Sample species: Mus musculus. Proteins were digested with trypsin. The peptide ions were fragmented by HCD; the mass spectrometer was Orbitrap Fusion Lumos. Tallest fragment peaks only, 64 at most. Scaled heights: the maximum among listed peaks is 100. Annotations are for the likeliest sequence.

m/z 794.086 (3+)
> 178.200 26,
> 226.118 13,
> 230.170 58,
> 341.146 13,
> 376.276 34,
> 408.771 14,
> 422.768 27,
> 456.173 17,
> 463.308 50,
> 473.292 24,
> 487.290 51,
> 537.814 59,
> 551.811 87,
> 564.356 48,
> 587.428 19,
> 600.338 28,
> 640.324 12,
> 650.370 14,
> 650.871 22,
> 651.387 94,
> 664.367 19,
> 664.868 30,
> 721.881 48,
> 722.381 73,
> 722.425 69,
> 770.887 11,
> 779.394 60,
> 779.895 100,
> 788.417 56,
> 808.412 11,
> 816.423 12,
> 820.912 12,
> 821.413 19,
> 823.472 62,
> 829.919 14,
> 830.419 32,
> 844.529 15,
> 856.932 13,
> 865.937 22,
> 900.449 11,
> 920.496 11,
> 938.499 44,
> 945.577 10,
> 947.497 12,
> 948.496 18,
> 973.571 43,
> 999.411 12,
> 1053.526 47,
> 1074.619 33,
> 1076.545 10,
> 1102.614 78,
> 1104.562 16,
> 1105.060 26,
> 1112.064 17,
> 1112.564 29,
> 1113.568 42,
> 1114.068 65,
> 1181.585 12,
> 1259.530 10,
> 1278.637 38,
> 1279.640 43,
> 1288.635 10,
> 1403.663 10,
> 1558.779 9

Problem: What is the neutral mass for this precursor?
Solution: Neutral mass = 3 × (m/z − 1.00728) = 2379.236 Da.

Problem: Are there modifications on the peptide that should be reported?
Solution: Yes, the peptide has a TMT 6/10/11-plex tag on the N-terminus, a TMT 6/10/11-plex tag on K1 and a TMT 6/10/11-plex tag on K15.

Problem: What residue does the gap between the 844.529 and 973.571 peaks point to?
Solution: That is a gap of 129.042, so it matches glutamate (E) (residue mass 129.043).

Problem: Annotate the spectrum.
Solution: [(779.895, "b9²⁺ 13C"), (651.387, "y4"), (551.811, "b5²⁺"), (1102.614, "b5"), (722.381, "b8²⁺ 13C"), (722.425, "y5"), (823.472, "y6"), (779.394, "b9²⁺"), (230.170, "cleaved tag"), (788.417, "parent-NH3³⁺"), (487.290, "b4²⁺"), (463.308, "y2"), (564.356, "y3"), (721.881, "b8²⁺"), (1053.526, "y8"), (938.499, "y7"), (1279.640, "y10 13C"), (973.571, "b4"), (1278.637, "y10"), (376.276, "y1"), (1074.619, "a5"), (664.868, "b7²⁺ 13C"), (600.338, "b6²⁺"), (422.768, "b3²⁺"), (821.413, "b10-H2O²⁺ 13C"), (664.367, "b7²⁺"), (587.428, "b1"), (456.173, "PQDD internal"), (844.529, "b3"), (829.919, "b10²⁺"), (341.146, "PQD internal"), (226.118, "PQ internal"), (820.912, "b10-H2O²⁺"), (1181.585, "y9"), (920.496, "y7-H2O"), (770.887, "b9-NH3²⁺"), (945.577, "a4")]

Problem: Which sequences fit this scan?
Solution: [TMT6plex]-K[TMT6plex]QEEEPQDDTASTSK[TMT6plex] - 0.99

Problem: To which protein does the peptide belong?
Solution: Nucleolar RNA helicase 2 (Ddx21, Q9JIK5), residues 78 to 92.

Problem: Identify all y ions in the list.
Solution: y1, y2, y3, y4, y5, y6, y7, y8, y9 and y10.

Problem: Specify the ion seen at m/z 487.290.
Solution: Ion b4²⁺ is the peak at m/z 487.290: the first 4 residues (KQEE), charge 2+.

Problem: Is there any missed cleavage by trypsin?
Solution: 1 in total, after K1.